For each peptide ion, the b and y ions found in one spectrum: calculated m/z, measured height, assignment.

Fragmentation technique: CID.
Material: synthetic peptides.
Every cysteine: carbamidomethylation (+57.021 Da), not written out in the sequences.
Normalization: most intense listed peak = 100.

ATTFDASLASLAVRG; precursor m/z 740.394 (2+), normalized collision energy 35
232.140 = 16 y2
274.140 = 1 b3
331.209 = 30 y3
402.246 = 58 y4
421.208 = 2 b4
515.330 = 38 y5
536.235 = 10 b5
602.362 = 99 y6
603.828 = 22 y12++
607.272 = 15 b6
654.351 = 13 y13++
673.399 = 100 y7
694.304 = 73 b7
702.878 = 75 b14++
704.875 = 9 y14++
786.483 = 30 y8
807.388 = 22 b8
873.515 = 45 y9
878.425 = 29 b9
944.552 = 23 y10
965.457 = 13 b10
1059.579 = 23 y11
1078.542 = 13 b11
1149.579 = 18 b12
1206.648 = 8 y12
1248.647 = 23 b13
1307.695 = 5 y13

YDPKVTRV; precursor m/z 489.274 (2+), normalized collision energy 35
279.098 = 2 b2
301.703 = 1 y5++
350.229 = 100 y6++
375.235 = 2 y3
407.743 = 2 y7++
430.735 = 1 b7++
474.303 = 10 y4
602.398 = 2 y5
699.451 = 6 y6

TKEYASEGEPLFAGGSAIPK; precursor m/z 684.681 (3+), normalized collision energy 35
244.166 = 32 y2
357.250 = 6 y3
359.193 = 1 b3
424.237 = 13 y9++
428.287 = 4 y4
498.219 = 9 b9++
515.319 = 6 y5
522.256 = 3 b4
529.306 = 42 y11++
546.746 = 4 b10++
572.340 = 20 y6
593.293 = 4 b5
603.288 = 21 b11++
622.338 = 4 y13++
629.362 = 61 y7
676.822 = 18 b12++
700.399 = 48 y8
712.341 = 38 b13++
730.375 = 3 y15++
740.851 = 13 b14++
765.894 = 4 y16++
769.362 = 2 b15++
809.368 = 4 b7
812.878 = 6 b16++
847.467 = 30 y9
848.397 = 32 b17++
866.389 = 3 b8
904.939 = 100 b18++
911.947 = 2 y18++
953.465 = 5 b19++
960.551 = 2 y10
995.432 = 30 b9
1057.604 = 11 y11
1205.568 = 9 b11

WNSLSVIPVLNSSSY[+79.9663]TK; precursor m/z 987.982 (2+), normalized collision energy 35
301.130 = 1 b2
501.246 = 1 b4
539.744 = 2 y9++
578.222 = 2 y4
588.278 = 1 b5
665.254 = 2 y5
687.346 = 4 b6
737.863 = 1 y13++
752.286 = 4 y6
800.430 = 7 b7
837.921 = 5 y15++
866.329 = 6 y7
894.943 = 1 y16++
897.483 = 1 b8
979.413 = 6 y8
996.551 = 1 b9
1078.482 = 3 y9
1109.635 = 2 b10
1175.534 = 100 y10
1223.678 = 2 b11
1288.618 = 27 y11
1387.687 = 5 y12
1397.742 = 1 b13
1474.719 = 10 y13
1587.803 = 2 y14
1674.835 = 2 y15

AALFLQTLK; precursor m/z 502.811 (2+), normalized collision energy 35
147.113 = 2 y1
256.166 = 27 b3
260.197 = 5 y2
361.245 = 18 y3
375.231 = 15 y6++
403.234 = 26 b4
431.773 = 100 y7++
467.292 = 4 y8++
489.303 = 34 y4
516.318 = 16 b5
602.387 = 58 y5
644.377 = 13 b6
745.424 = 5 b7
749.456 = 83 y6
858.508 = 10 b8
862.540 = 40 y7

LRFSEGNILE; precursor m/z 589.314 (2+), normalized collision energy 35
261.145 = 16 y2
270.192 = 8 b2
374.229 = 5 y3
417.261 = 18 b3
459.246 = 39 b8++
488.271 = 8 y4
504.293 = 24 b4
515.788 = 92 b9++
532.772 = 8 y9++
545.293 = 11 y5
633.336 = 13 b5
674.336 = 5 y6
690.357 = 5 b6
761.368 = 61 y7
804.400 = 18 b7
908.436 = 11 y8
917.484 = 100 b8
1030.568 = 3 b9

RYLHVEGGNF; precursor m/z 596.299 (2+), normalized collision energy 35
280.129 = 7 y2
320.172 = 5 b2
335.195 = 4 b5++
394.172 = 9 y4
399.716 = 25 b6++
428.227 = 16 b7++
433.256 = 26 b3
456.738 = 26 b8++
513.759 = 100 b9++
523.215 = 39 y5
570.315 = 47 b4
622.283 = 16 y6
669.383 = 81 b5
759.342 = 21 y7
798.426 = 54 b6
855.447 = 9 b7
872.426 = 4 y8
912.469 = 14 b8
1026.512 = 4 b9